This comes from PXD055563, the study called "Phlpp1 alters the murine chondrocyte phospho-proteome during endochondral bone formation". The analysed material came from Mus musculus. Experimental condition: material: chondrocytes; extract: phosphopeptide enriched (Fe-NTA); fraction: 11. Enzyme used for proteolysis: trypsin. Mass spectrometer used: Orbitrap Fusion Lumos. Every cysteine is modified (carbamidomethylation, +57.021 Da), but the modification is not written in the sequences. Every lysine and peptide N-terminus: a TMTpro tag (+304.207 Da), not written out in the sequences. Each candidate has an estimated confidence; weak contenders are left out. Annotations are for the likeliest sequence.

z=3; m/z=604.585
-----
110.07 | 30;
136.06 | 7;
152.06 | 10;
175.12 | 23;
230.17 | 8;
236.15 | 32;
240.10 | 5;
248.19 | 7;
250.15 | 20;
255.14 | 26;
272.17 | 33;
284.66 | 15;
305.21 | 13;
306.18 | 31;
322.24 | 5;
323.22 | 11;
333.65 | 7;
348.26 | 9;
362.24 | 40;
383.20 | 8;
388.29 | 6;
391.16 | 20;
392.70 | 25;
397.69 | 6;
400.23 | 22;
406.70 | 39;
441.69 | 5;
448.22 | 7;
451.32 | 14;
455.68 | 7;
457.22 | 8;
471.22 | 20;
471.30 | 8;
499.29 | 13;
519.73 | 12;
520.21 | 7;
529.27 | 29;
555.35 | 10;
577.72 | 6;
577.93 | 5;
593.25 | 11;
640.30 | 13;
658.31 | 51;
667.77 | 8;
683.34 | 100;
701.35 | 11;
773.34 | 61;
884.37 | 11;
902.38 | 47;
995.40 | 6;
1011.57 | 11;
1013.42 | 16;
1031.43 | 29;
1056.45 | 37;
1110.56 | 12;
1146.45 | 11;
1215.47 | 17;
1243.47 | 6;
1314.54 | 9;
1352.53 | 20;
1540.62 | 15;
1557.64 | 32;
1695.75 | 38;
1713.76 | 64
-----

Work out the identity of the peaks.
y1	175.12
y2	272.17
y3	400.23
y4	529.27
y5	658.31
y6	773.34
y7	902.38
y8	1031.43
y9	1146.45
b1	362.24
b2	499.29
b2^2+	250.15
b3^2+	333.65
b4^2+	391.16
b5^2+	455.68
b6^2+	520.21
b7^2+	577.72
y2-NH3	255.14
y3-NH3	383.20
y5-H2O	640.30
y7-H2O	884.37
y8-H2O	1013.42
y10-H3PO4	1215.47
y11-H3PO4	1352.53
b3-H3PO4^2+	284.66
b4-H3PO4	683.34
b5-H3PO4^2+	406.70
b6-H3PO4^2+	471.22
b7-H3PO4	1056.45
b8-H3PO4^2+	593.25
b9-H3PO4	1314.54
a2	471.30
H immonium	110.07
intact tag	305.21

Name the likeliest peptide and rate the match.
GHS(+79.97)DEEDEEQPR
Match confidence: almost certain

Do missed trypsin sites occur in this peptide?
Zero missed sites.

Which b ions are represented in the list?
b1, b2, b3, b4, b5, b6 and b7.

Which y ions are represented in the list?
y1, y2, y3, y4, y5, y6, y7, y8 and y9.

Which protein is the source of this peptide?
DDB1- and CUL4-associated factor 8 (Dcaf8, Q8N7N5), residues 98 to 109.